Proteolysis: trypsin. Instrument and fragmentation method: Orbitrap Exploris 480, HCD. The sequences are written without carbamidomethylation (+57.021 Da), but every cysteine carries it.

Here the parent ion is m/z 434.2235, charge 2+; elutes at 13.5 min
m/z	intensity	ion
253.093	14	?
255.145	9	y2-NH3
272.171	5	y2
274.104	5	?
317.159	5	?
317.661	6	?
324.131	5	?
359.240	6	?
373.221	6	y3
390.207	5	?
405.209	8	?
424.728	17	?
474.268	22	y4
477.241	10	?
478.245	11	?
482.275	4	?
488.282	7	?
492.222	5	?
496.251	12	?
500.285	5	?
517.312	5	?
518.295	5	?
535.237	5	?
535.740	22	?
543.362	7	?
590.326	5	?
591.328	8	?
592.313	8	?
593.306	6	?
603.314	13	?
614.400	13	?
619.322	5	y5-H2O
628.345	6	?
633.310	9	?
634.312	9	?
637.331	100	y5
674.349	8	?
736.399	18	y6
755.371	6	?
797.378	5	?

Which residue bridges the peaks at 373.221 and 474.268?
Spacing 101.047 -> threonine (T), residue mass 101.048.

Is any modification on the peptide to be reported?
No, nothing to report.

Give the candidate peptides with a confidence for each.
MVYTTPR (99%)
Probably mixed in: RLETQADEALR (3+, m/z 434.57): y3 = 359.240 | y4 = 488.282 | b4 = 500.285 | y5 = 603.314 | b5 = 628.345 | y6 = 674.349